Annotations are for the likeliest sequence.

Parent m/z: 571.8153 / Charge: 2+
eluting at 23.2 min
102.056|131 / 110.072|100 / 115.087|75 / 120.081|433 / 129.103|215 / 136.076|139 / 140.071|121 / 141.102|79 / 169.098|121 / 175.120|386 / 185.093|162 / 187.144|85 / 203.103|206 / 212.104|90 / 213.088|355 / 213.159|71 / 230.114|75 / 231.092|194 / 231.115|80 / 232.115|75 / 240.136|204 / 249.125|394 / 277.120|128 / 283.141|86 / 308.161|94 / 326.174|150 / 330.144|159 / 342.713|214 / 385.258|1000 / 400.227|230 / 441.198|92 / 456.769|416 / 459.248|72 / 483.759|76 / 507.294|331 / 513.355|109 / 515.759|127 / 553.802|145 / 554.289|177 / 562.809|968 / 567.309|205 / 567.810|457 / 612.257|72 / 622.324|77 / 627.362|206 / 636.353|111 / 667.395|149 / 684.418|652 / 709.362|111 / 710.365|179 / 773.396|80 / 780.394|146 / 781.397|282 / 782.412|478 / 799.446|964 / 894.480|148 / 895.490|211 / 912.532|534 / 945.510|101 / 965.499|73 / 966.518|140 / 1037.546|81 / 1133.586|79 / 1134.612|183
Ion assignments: 385.258: y3, 562.809: precursor-H2O 2+, 799.446: y7, 684.418: y6, 912.532: y8, 456.769: y8 2+, 175.120: y1, 213.088: b2-H2O, 507.294: y9 2+, 400.227: y7 2+, 342.713: y6 2+, 203.103: a2, 326.174: b3-H2O, 667.395: y6-NH3, 102.056: a1, 513.355: y4, 441.198: b4-H2O
Likeliest peptide: ETLDNGKPIR
Confidence in the match: 99%
Explained intensity: 49%
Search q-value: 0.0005
Observed mass: 1141.616 Da
Peptide ends: one end was not made by the enzyme
Order not shown by the fragments: N5-G6, P8-I9

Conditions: The sample comes from Acididesulfobacillus acetoxydans. Conditions of this sample: strain: DSM 29876; material: cells; medium: anoxic basal medium with glycerol and yeast extract; time: mid-exponential phase; treatment: nitrate as electron acceptor (20 mM nitrate). Digest: trypsin. Instrument: Orbitrap Exploris 480; fragmentation: HCD.